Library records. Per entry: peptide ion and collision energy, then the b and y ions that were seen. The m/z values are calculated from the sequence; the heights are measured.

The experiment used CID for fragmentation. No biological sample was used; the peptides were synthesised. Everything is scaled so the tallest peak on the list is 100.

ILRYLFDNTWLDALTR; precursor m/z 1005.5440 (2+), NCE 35
383.277 4 b3
389.251 1 y3
460.288 48 y4
488.267 1 y8 2+
518.285 2 b8 2+
545.288 1 y9 2+
546.340 1 b4
568.809 1 b9 2+
575.315 4 y5
659.424 3 b5
676.336 2 y11 2+
688.399 4 y6
718.390 2 b11 2+
775.904 2 b12 2+
806.492 6 b6
811.422 2 b13 2+
814.409 1 y13 2+
867.964 2 b14 2+
874.478 13 y7
892.460 8 y14 2+
918.488 2 b15 2+
921.519 100 b7
949.002 6 y15 2+
975.526 12 y8
1035.562 5 b8
1089.569 89 y9
1136.610 3 b9
1204.596 10 y10
1322.689 4 b10
1351.664 9 y11
1435.773 5 b11
1464.748 6 y12
1550.800 61 b12
1621.837 3 b13
1627.812 10 y13
1734.921 3 b14
1783.913 1 y14
1835.969 4 b15
1896.997 1 y15

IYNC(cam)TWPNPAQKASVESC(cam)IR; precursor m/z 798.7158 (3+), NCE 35
268.136 1 y4 2+
277.155 3 b2
288.203 1 y2
332.658 1 y5 2+
382.192 1 y6 2+
391.198 3 b3
448.234 3 y3
461.227 1 y8 2+
525.274 7 y9 2+
535.266 8 y4
551.228 3 b4
589.303 3 y10 2+
652.276 5 b5
664.308 16 y5
673.348 14 y12 2+
730.370 8 y13 2+
737.351 4 b12 2+
763.377 24 y6
772.869 11 b13 2+
778.896 100 y14 2+
816.385 5 b14 2+
838.355 10 b6
850.409 16 y7
865.920 5 b15 2+
921.446 5 y8
922.460 30 y16 2+
930.441 5 b16 2+
935.408 1 b7
973.957 1 b17 2+
1049.451 2 b8
1049.541 2 y9
1053.972 1 b18 2+
1141.028 2 y19 2+
1177.599 1 y10
1217.541 1 b10
1248.636 1 y11
1345.599 1 b11
1345.689 1 y12
1473.694 1 b12
1556.785 1 y14
1631.763 1 b14
1730.832 1 b15

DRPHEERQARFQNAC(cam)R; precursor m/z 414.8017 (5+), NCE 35
136.571 2 b2 2+
169.421 1 b4 3+
175.119 14 y1
185.098 2 b3 2+
203.597 4 y3 2+
212.435 2 b5 3+
255.449 15 b6 3+
260.618 2 y4 2+
272.135 10 b2
307.483 11 b7 3+
318.148 16 b5 2+
324.648 2 y5 2+
335.150 50 y2
341.503 5 y8 3+
369.188 7 b3
373.848 3 b9 3+
398.182 14 y6 2+
406.187 69 y3
436.223 24 y10 3+
460.720 14 b7 2+
474.904 28 b11 3+
476.233 18 y7 2+
479.237 91 y11 3+
506.247 28 b4
517.591 73 b12 3+
520.230 14 y4
555.605 100 b13 3+
560.268 4 b9 2+
567.938 44 y13 3+
575.780 14 y9 2+
579.284 25 b14 3+
600.289 11 y14 3+
632.627 2 b15 3+
635.290 5 b5
638.319 1 b10 2+
648.288 2 y5
652.322 1 y15 3+
711.853 3 b11 2+
718.352 1 y11 2+
764.332 1 b6
775.882 1 b12 2+
795.357 1 y6
832.904 1 b13 2+
851.403 1 y13 2+
868.422 1 b14 2+
977.980 1 y15 2+
1150.553 1 y9

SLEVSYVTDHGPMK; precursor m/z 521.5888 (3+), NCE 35
188.107 1 y3 2+
201.123 7 b2
216.617 1 y4 2+
278.153 1 y2
285.147 1 y5 2+
330.166 3 b3
342.660 1 y6 2+
375.206 1 y3
393.184 1 y7 2+
429.234 1 b4
432.228 1 y4
442.718 2 y8 2+
516.266 1 b5
566.269 1 b10 2+
567.766 11 y10 2+
569.286 1 y5
594.780 1 b11 2+
617.300 20 y11 2+
643.307 1 b12 2+
679.330 1 b6
681.822 100 y12 2+
684.313 1 y6
708.827 1 b13 2+
738.364 1 y13 2+
778.398 1 b7
785.361 2 y7
879.446 1 b8
884.429 1 y8
994.473 1 b9
1047.493 1 y9
1134.525 1 y10

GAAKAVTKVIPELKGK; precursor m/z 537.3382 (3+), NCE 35
166.618 1 y3 2+
200.103 3 b3
200.121 3 b5 2+
204.134 2 y2
223.160 1 y4 2+
287.682 1 y5 2+
300.179 1 b7 2+
328.198 2 b4
332.229 1 y3
336.208 19 y6 2+
364.227 1 b8 2+
392.750 6 y7 2+
399.235 3 b5
413.761 14 b9 2+
442.284 7 y8 2+
445.313 6 y4
470.303 35 b10 2+
498.303 9 b6
506.332 3 y9 2+
518.829 5 b11 2+
574.356 3 y5
583.351 4 b12 2+
599.351 10 b7
606.390 5 y11 2+
639.893 4 b13 2+
641.908 8 y12 2+
671.409 100 y6
703.940 10 b14 2+
705.956 5 y13 2+
727.446 14 b8
732.451 5 b15 2+
741.474 22 y14 2+
784.493 14 y7
826.515 7 b9
883.561 5 y8
939.599 9 b10
1011.656 1 y9
1112.704 1 y10
1165.694 1 b12
1278.778 1 b13
1282.809 1 y12

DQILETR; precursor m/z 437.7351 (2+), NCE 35
175.119 6 y1
244.093 75 b2
259.650 1 y4 2+
276.167 20 y2
316.192 1 y5 2+
357.177 44 b3
380.222 5 y6 2+
405.209 29 y3
470.261 15 b4
518.293 97 y4
599.304 9 b5
631.377 100 y5
700.351 2 b6
759.436 1 y6

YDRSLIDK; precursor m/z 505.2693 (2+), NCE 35
147.113 7 y1
262.140 32 y2
279.098 2 b2
318.161 1 b5 2+
366.224 53 y6 2+
374.703 1 b6 2+
375.224 8 y3
423.738 5 y7 2+
432.217 2 b7 2+
435.199 6 b3
488.308 3 y4
522.231 2 b4
575.340 6 y5
635.315 21 b5
731.441 5 y6
748.399 88 b6
846.468 3 y7
863.426 100 b7

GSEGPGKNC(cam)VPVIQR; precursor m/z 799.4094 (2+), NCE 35
274.103 1 b3
303.178 6 y2
307.151 1 b7 2+
364.172 1 b8 2+
416.262 9 y3
428.178 1 b5
436.245 1 y7 2+
444.187 1 b9 2+
485.199 2 b6
493.266 1 y8 2+
515.330 3 y4
542.248 1 b11 2+
557.313 4 y9 2+
612.383 86 y5
613.294 26 b7
634.351 42 y11 2+
648.324 1 b13 2+
662.861 100 y12 2+
711.451 16 y6
712.354 5 b14 2+
727.337 22 b8
727.383 22 y13 2+
770.899 8 y14 2+
871.482 28 y7
887.368 3 b9
985.525 71 y8
986.436 54 b10
1083.489 1 b11
1113.620 11 y9
1170.641 5 y10
1182.557 8 b12
1267.694 6 y11
1295.641 7 b13
1324.715 2 y12
1423.700 7 b14

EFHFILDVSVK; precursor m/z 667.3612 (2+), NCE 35
246.181 3 y2
274.158 1 y5 2+
277.118 8 b2
333.213 4 y3
394.211 2 b6 2+
414.177 21 b3
432.282 78 y4
501.258 2 b8 2+
529.306 100 y9 2+
547.309 19 y5
561.246 24 b4
602.840 20 y10 2+
660.393 33 y6
674.330 7 b5
773.477 45 y7
787.414 13 b6
902.441 41 b7
920.545 52 y8
1001.509 5 b8
1057.604 12 y9
1088.541 9 b9
1187.609 11 b10
1204.672 1 y10

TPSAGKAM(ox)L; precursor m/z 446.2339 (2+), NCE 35
132.102 1 y1
199.108 34 b2
268.149 3 y5 2+
271.650 1 b6 2+
279.137 2 y2
286.140 4 b3
303.668 1 y6 2+
307.169 1 b7 2+
347.184 13 y7 2+
350.174 3 y3
357.177 8 b4
380.687 19 b8 2+
395.710 100 y8 2+
414.198 41 b5
478.269 2 y4
535.291 45 y5
542.293 3 b6
606.328 18 y6
613.330 2 b7
693.360 67 y7
760.366 3 b8
790.413 2 y8

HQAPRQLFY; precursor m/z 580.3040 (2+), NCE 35
182.081 4 y1
266.125 29 b2
295.662 1 b5 2+
329.150 9 y2
337.162 8 b3
359.691 3 b6 2+
412.227 4 y6 2+
416.233 21 b7 2+
434.215 4 b4
442.234 1 y3
489.767 78 b8 2+
511.775 9 y8 2+
590.316 2 b5
718.374 2 b6
726.393 2 y5
823.446 48 y6
831.458 11 b7
894.483 100 y7
978.527 5 b8
1022.542 31 y8

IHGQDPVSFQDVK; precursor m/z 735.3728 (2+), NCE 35
246.181 7 y2
251.150 26 b2
308.172 5 b3
361.208 2 y3
362.187 1 y6 2+
374.193 1 b7 2+
411.721 1 y7 2+
436.230 6 b4
460.248 1 y8 2+
489.267 4 y4
491.243 1 b9 2+
551.257 50 b5
555.272 1 b10 2+
610.301 1 y11 2+
612.786 5 b11 2+
636.335 5 y5
648.310 2 b6
662.320 4 b12 2+
678.831 61 y12 2+
723.367 14 y6
747.378 9 b7
822.436 1 y7
834.410 4 b8
919.488 91 y8
981.479 6 b9
1034.515 20 y9
1109.537 5 b10
1162.574 6 y10
1219.595 100 y11
1224.564 28 b11
1323.633 9 b12
1356.654 1 y12

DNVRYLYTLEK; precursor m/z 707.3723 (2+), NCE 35
230.077 2 b2
276.155 10 y2
327.179 1 y5 2+
329.146 1 b3
381.201 1 b6 2+
389.239 8 y3
462.732 2 b7 2+
465.253 1 y7 2+
485.247 5 b4
490.287 19 y4
513.256 6 b8 2+
543.303 2 y8 2+
569.798 2 b9 2+
592.837 3 y9 2+
634.320 2 b10 2+
648.310 5 b5
649.859 100 y10 2+
653.350 19 y5
761.394 25 b6
766.435 4 y6
924.457 35 b7
929.498 10 y7
1025.505 31 b8
1085.599 2 y8
1138.589 57 b9
1184.667 1 y9
1267.632 59 b10
1298.710 1 y10

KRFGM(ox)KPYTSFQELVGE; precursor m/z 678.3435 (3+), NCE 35
205.082 3 y2
245.150 1 b4 2+
285.203 1 b2
304.150 3 y3
382.715 1 b6 2+
417.234 1 y4
431.242 1 b7 2+
432.272 1 b3
489.293 1 b4
512.773 1 b8 2+
546.277 1 y5
563.297 2 b9 2+
606.813 2 b10 2+
636.329 2 b5
680.348 1 b11 2+
699.351 1 y12 2+
744.377 4 b12 2+
764.424 1 b6
772.869 1 y13 2+
801.379 1 y14 2+
808.898 20 b13 2+
821.404 1 y7
861.476 1 b7
865.440 57 b14 2+
908.436 2 y8
914.974 100 b15 2+
943.485 30 b16 2+
952.964 9 y16 2+
1009.484 1 y9
1024.540 1 b8
1125.587 1 b9
1172.547 1 y10
1212.619 1 b10
1269.600 1 y11
1397.695 1 y12